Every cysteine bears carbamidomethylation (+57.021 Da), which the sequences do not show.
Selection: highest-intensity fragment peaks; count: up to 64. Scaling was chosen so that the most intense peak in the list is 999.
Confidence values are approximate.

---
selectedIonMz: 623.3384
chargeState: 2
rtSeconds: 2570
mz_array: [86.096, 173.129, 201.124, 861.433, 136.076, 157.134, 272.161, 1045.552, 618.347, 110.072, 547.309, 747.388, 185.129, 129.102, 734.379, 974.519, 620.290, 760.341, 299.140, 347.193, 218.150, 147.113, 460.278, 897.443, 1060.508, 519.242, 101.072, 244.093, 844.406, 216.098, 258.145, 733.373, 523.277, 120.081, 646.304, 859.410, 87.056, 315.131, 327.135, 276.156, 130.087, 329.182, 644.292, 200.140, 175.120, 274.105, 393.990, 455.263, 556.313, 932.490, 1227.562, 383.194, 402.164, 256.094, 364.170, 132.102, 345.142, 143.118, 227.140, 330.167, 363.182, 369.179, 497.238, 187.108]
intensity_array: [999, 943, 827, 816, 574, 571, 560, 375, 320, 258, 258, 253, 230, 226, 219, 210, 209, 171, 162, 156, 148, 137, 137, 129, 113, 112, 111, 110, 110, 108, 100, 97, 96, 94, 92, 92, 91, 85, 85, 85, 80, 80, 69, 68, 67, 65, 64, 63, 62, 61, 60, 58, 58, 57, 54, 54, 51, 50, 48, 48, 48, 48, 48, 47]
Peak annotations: y1+ (147.113) | y2+ (218.150) | y3+ (347.193) | y4+ (460.278) | y5+ (547.309) | y6+ (618.347) | y7+ (747.388) | y8+ (861.433) | y9+ (974.519) | y10+ (1045.552) | y10++ (523.277) | b2+ (201.124) | b3+ (272.161) | y1-H2O+ (129.102) | y1-NH3+ (130.087) | y2-H2O+ (200.140) | y3-H2O+ (329.182) | y3-NH3+ (330.167) | y8-NH3+ (844.406) | a2+ (173.129) | LA-CO internal (157.134) | LA internal (185.129) | NE-CO internal (216.098) | NE internal (244.093) | NEA internal (315.131) | NEAS internal (402.164) | Imm-L/I (86.096) | Imm-N (87.056)
Peptide call: SLAINEASLEAK (almost certain, 99%)
Formula: C53H92N14O20
Monoisotopic mass: 1244.6612 Da
Mass error: +0.8 ppm
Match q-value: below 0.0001
Source protein: TPR repeat-containing protein TP_0095 (FUT82_03915, A0A0B7GRR9)
Position in protein: 111-122
Order not fixed by the main ion series: S1-L2

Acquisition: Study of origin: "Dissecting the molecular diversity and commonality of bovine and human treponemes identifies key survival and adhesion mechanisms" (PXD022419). The peptides come from proteins digested with trypsin. Instrument used: Q Exactive.